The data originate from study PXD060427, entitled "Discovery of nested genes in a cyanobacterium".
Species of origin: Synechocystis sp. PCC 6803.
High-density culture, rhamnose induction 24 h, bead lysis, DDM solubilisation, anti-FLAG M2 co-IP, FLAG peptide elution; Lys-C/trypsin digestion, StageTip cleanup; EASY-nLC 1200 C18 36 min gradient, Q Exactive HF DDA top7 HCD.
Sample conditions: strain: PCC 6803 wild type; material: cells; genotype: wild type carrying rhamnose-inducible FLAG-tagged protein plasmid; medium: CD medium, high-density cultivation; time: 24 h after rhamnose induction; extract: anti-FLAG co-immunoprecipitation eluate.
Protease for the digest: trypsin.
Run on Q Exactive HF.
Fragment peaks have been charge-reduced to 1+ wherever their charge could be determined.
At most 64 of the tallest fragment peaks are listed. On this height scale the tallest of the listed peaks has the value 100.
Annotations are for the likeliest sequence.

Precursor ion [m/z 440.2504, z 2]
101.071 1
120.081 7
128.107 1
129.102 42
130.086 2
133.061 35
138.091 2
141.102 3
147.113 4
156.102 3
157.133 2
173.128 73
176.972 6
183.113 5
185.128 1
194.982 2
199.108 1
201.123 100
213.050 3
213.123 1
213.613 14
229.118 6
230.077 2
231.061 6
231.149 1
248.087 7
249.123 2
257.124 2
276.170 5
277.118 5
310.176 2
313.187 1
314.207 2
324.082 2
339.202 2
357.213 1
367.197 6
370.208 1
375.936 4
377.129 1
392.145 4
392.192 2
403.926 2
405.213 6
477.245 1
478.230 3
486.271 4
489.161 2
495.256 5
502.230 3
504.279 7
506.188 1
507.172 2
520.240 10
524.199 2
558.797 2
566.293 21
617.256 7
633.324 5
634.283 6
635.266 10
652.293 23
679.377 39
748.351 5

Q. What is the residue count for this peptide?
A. A total of 8 residues.

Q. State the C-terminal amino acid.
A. Residue: lysine (K).

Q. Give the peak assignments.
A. 147.11: y1, 310.18: y2, 367.20: y3, 495.26: y4, 566.29: y5, 679.38: y6, 201.12: b2, 314.21: b3, 129.10: y1-H2O, 130.09: y1-NH3, 477.25: y4-H2O, 478.23: y4-NH3, 183.11: b2-H2O, 173.13: a2, 157.13: internal-LA-CO, 185.13: internal-LA, 257.12: internal-AQG, 313.19: internal-LAQ, 370.21: internal-LAQG, 101.07: Q immonium

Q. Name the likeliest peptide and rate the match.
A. SLLAQGYK [0.99]

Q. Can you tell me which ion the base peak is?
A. m/z 201.123 corresponds to b2, i.e. the first 2 residues (SL), charge 1+.

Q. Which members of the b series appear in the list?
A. b2 and b3.

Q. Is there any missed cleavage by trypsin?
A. No missed sites.